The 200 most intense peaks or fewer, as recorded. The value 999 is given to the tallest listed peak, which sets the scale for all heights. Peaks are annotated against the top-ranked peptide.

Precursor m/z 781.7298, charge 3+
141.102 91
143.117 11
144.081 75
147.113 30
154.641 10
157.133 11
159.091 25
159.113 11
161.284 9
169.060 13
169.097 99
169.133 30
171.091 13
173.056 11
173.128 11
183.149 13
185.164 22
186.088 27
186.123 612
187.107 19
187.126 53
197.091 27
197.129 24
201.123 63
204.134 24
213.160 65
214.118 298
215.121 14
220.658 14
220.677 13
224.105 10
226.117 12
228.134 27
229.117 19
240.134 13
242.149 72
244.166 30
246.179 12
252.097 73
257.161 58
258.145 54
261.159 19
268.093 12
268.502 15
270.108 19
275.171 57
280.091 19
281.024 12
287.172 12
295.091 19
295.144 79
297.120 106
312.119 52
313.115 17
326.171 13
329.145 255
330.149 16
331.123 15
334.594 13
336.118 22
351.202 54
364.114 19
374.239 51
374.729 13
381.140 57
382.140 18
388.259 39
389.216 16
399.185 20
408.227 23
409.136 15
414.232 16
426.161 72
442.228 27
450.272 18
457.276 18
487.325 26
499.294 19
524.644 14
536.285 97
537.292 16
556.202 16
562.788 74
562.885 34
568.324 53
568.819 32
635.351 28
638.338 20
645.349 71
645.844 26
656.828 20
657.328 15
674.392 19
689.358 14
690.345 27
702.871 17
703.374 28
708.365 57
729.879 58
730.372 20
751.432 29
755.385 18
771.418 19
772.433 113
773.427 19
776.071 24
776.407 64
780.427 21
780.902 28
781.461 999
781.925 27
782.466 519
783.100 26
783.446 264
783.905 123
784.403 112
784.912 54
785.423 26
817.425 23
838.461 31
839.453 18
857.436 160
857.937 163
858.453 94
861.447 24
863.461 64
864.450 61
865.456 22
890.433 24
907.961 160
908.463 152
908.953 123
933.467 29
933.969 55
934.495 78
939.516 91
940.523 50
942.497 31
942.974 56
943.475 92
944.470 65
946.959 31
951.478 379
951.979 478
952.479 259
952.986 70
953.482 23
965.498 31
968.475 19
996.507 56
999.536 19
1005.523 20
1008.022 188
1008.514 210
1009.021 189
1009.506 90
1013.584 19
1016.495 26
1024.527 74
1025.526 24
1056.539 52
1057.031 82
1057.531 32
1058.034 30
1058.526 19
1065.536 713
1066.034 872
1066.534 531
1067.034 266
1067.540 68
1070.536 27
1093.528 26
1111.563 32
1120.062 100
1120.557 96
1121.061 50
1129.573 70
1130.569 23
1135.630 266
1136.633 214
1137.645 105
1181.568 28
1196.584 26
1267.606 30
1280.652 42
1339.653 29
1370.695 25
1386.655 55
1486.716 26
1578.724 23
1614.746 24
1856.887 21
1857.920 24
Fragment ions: 147.113 is y1 +K | 275.171 is y2 +Q | 388.259 is y3 +L | 645.349 is y5 +EQ | 863.461 is y7 +AF | 934.495 is y8 +A | 1005.523 is y9 +A | 638.338 is y11(2+) +NR | 783.905 is y13(2+) +YQ | 857.436 is y14(2+) +F | 907.961 is y15(2+) +T | 951.478 is y16(2+) +S | 1008.022 is y17(2+) +L | 1065.536 is y18(2+) +D | 214.118 is b2 +NV | 329.145 is b3 +D | 442.228 is b4 +L | 257.161 is y2-H2O | 258.145 is y2-NH3 | 499.294 is y4-NH3 | 942.974 is y16-NH3(2+) | 1056.539 is y18-H2O(2+) | 1057.031 is y18-NH3(2+) | 197.091 is b2-NH3 | 312.119 is b3-NH3 | 186.123 is a2 | 414.232 is a4 | 173.128 is internal-LS-CO | 201.123 is internal-LS | 229.117 is internal-DL | 242.149 is internal-QL | 187.126 is a2 M+1 | 215.121 is b2 M+1 | 330.149 is b3 M+1 | 784.403 is y13(2+) M+1 | 857.937 is y14(2+) M+1 | 908.463 is y15(2+) M+1 | 943.475 is y16-NH3(2+) M+1 | 951.979 is y16(2+) M+1 | 952.479 is y16(2+) M+2 | 952.986 is y16(2+) M+3 | 1057.531 is y18-NH3(2+) M+1 | 1058.034 is y18-NH3(2+) M+2 | 1058.526 is y18-NH3(2+) M+3 | 1066.034 is y18(2+) M+1 | 1066.534 is y18(2+) M+2 | 1067.034 is y18(2+) M+3
Top candidate: NVDLSTFYQNRAAAFEQLQK, 0.99
PTMs: none
Molecular formula: C104H159N29O33
Monoisotopic mass: 2342.1655 Da
Mass error: +0.9 ppm
Matched intensity: 48%
Cleavages seen: 14 of 19
From protein: Mitochondrial import receptor subunit TOM70 (TOMM70, O94826)
Species: Homo sapiens
Measured neutral mass: 2342.168 Da

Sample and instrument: The sample derives from Homo sapiens. Sample details: strain: NB4; material: cells; medium: RPMI-1640; method: label-free nanoLC-MS/MS, Q Exactive, Top10 HCD. Digestion was done with trypsin. Fragment ions were generated by HCD.